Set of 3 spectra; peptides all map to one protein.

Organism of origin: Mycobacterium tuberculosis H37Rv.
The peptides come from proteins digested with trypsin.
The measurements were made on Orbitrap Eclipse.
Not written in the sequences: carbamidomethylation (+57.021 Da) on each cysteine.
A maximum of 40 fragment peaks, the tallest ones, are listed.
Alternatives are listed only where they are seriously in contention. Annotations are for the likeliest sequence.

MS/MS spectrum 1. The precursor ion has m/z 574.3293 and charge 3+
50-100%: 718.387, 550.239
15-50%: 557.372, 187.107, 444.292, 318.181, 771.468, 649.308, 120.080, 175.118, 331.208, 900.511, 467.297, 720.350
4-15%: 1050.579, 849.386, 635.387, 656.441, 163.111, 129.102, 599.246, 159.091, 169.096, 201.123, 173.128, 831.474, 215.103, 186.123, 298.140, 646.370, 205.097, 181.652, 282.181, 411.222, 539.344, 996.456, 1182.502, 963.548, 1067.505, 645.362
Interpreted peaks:
- 175.118: y1 +R
- 331.208: y3 +GV
- 444.292: y4 +L
- 557.372: y5 +L
- 656.441: y6 +V
- 771.468: y7 +D
- 900.511: y8 +E
- 186.123: b2 +GK
- 467.297: b5 +PAI
- 635.387: b7 +PA
- 169.096: b2-NH3
- 282.181: internal PAI
- 599.246: internal PAWED
- 159.091: imm. W
Likeliest peptide: GKPAIPAWEDVLLGVR
Est. probability: 99%
Another precursor seems to contribute: DVTIIDAFEAVGACSR/3 at m/z 575.28, with b2 215.103, y5 550.239, y6 649.308, y8 849.386, y9 996.456

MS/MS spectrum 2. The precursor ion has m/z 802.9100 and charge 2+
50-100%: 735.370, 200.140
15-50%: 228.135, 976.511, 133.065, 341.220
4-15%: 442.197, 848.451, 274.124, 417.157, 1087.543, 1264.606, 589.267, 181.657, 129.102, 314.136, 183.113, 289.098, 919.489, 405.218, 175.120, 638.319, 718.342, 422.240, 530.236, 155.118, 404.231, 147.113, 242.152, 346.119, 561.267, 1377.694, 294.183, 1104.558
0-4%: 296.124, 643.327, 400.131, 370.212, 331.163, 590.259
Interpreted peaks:
- 147.113: y1 +K
- 294.183: y2 +F
- 422.240: y3 +Q
- 638.319: y5 +SE
- 735.370: y6 +P
- 848.451: y7 +I
- 919.489: y8 +A
- 976.511: y9 +G
- 1104.558: y10 +Q
- 1264.606: y11 +C
- 1377.694: y12 +I
- 228.135: b2 +NI
- 341.220: b3 +I
- 129.102: y1-H2O
- 404.231: y3-H2O
- 405.218: y3-NH3
- 718.342: y6-NH3
- 1087.543: y10-NH3
- 200.140: a2
- 242.152: internal GAI
- 274.124: internal IC
- 289.098: internal CQ
- 296.124: internal PSE-H2O
- 314.136: internal PSE
- 346.119: internal CQG
- 370.212: internal QGAI
- 417.157: internal CQGA
- 442.197: internal PSEQ
- 589.267: internal PSEQF
Likeliest peptide: NIICQGAIPSEQFK
Est. probability: 99%

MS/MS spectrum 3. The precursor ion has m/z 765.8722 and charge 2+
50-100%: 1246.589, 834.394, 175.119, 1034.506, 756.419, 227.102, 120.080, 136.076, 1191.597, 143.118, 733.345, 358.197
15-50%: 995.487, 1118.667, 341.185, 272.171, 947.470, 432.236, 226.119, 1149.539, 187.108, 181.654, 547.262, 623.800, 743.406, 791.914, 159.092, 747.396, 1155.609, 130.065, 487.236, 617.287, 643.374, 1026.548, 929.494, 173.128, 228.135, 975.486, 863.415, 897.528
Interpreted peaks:
- 175.119: y1 +R
- 432.236: y3 +AW
- 547.262: y4 +D
- 733.345: y5 +W
- 834.394: y6 +T
- 947.470: y7 +L
- 1034.506: y8 +S
- 1149.539: y9 +D
- 1246.589: y10 +P
- 623.800: y10++
- 143.118: a2
- 159.092: imm. W
Likeliest peptide: GLNPDSLTWDAWR
Est. probability: 99%

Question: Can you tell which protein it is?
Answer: Uncharacterized protein Rv0883c (Rv0883c, P9WKQ7).

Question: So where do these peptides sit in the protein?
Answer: NIICQGAIPSEQFK (15-28), GLNPDSLTWDAWR (134-146), GKPAIPAWEDVLLGVR (233-248).

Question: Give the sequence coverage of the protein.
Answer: The peptides include 43 of the 253 residues of the protein (17%).